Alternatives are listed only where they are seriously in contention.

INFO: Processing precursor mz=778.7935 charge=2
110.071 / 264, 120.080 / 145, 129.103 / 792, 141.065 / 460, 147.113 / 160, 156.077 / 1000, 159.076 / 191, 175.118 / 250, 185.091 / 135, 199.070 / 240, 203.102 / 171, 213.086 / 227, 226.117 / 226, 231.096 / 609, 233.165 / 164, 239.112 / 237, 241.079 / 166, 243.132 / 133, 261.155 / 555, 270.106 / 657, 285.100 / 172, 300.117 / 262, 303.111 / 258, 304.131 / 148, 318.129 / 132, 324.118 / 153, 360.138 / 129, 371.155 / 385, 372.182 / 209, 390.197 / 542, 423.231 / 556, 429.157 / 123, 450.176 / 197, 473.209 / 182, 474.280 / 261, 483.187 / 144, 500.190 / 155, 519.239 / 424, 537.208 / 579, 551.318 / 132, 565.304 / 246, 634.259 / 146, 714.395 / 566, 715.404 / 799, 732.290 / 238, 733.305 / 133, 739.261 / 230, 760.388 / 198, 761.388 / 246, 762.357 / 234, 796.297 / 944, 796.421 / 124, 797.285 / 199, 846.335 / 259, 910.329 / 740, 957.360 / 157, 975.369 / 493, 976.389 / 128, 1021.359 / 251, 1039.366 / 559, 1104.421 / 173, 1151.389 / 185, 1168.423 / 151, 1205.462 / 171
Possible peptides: {"ASETEENGSDSFM(+15.99)H": 0.99}
Mods: oxidation on M13
Calculated monoisotopic mass: 1555.5733 Da
Intensity explained: 50%
Bond coverage: 10 of 13
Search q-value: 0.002
Species: Mus musculus
Cleavage: one end was not made by the enzyme
Order not fixed by the main ion series: A1-S2, E3-T4, S9-D10
Fragment assignments:
110.071 / 264 [H immonium], 120.080 / 145 [F immonium], 129.103 / 792 [n/a], 141.065 / 460 [b2-H2O+], 147.113 / 160 [n/a], 156.077 / 1000 [y1+], 159.076 / 191 [b2+], 175.118 / 250 [n/a], 185.091 / 135 [n/a], 199.070 / 240 [n/a], 203.102 / 171 [n/a], 213.086 / 227 [n/a], 226.117 / 226 [n/a], 231.096 / 609 [n/a], 233.165 / 164 [n/a], 239.112 / 237 [y2-CH4SO+], 241.079 / 166 [n/a], 243.132 / 133 [n/a], 261.155 / 555 [n/a], 270.106 / 657 [b3-H2O+], 285.100 / 172 [y2-H2O+], 300.117 / 262 [int. SET-H2O], 303.111 / 258 [y2+], 304.131 / 148 [n/a], 318.129 / 132 [int. SET], 324.118 / 153 [n/a], 360.138 / 129 [int. ETE], 371.155 / 385 [b4-H2O+], 372.182 / 209 [n/a], 390.197 / 542 [n/a], 423.231 / 556 [n/a], 429.157 / 123 [n/a], 450.176 / 197 [y3+], 473.209 / 182 [y4-CH4SO+], 474.280 / 261 [n/a], 483.187 / 144 [n/a], 500.190 / 155 [b5-H2O+], 519.239 / 424 [n/a], 537.208 / 579 [y4+], 551.318 / 132 [n/a], 565.304 / 246 [n/a], 634.259 / 146 [n/a], 714.395 / 566 [n/a], 715.404 / 799 [n/a], 732.290 / 238 [y7-CH4SO+], 733.305 / 133 [n/a], 739.261 / 230 [y6+], 760.388 / 198 [n/a], 761.388 / 246 [n/a], 762.357 / 234 [n/a], 796.297 / 944 [y7+], 796.421 / 124 [n/a], 797.285 / 199 [n/a], 846.335 / 259 [y8-CH4SO+], 910.329 / 740 [y8+], 957.360 / 157 [n/a], 975.369 / 493 [y9-CH4SO+], 976.389 / 128 [n/a], 1021.359 / 251 [y9-H2O+], 1039.366 / 559 [y9+], 1104.421 / 173 [y10-CH4SO+], 1151.389 / 185 [y10-NH3+], 1168.423 / 151 [y10+], 1205.462 / 171 [y11-CH4SO+]

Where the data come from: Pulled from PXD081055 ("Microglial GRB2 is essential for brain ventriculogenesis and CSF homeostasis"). Organism(s): Mus musculus. Experimental condition: material: whole brain; genotype: wild type (Grb2 fl/fl control). Enzymatic digestion was performed using trypsin. These are HCD spectra acquired on Q Exactive Plus.